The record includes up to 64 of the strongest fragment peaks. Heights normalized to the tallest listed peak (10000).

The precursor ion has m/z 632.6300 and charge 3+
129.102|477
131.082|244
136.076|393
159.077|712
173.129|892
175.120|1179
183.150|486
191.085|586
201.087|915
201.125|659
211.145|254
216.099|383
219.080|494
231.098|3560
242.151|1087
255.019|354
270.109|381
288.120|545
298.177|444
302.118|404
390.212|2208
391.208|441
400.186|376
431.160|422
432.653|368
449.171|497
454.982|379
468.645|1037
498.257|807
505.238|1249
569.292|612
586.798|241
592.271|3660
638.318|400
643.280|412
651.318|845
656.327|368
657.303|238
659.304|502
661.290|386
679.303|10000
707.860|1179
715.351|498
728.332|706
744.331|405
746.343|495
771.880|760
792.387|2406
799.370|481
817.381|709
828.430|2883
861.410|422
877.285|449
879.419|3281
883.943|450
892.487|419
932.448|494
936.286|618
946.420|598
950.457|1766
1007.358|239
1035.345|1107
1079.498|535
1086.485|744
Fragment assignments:
131.082  int(SA-28)
159.077  int(SA)
173.129  int(LS-28)
175.120  y1
183.150  int(PL-28)
191.085  a2
201.087  int(AE)
201.125  int(LS)
211.145  int(PL)
216.099  int(SQ)
219.080  b2
231.098  int(TE)
270.109  int(SAE-18)
288.120  int(SAE)
298.177  int(PLS)
302.118  b3-18
390.212  y3
431.160  b4-18
449.171  b4
498.257  int(PLSAE)
505.238  y4
569.292  int(PLSAEA)
592.271  y5
659.304  b6
661.290  y6-18
679.303  y6
715.351  y14-18(2+)
728.332  b7-18
746.343  b7
792.387  y7
799.370  b8-18
817.381  b8
861.410  y8-18
879.419  y8
932.448  y9-18
946.420  b9
950.457  y9
1079.498  y10
1086.485  b11-18
Peptide: MSTEPLSAEASLSSDSQR
Estimated confidence: almost certain, 99%
PTMs: none
Chemical formula: C75H126N22O33S
Calculated mass: 1894.8578 Da
Matched intensity: 74%
Bond coverage: 13 of 17
From protein: RUN domain-containing protein 3A (RUNDC3A, Q59EK9)
Position in protein: 368-385
Protein's organism: Homo sapiens
Residues whose order the peaks leave open: M1-S2, T3-E4, P5-L6, S16-Q17

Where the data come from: The sample under study is from Homo sapiens. MS/MS fragmentation: HCD.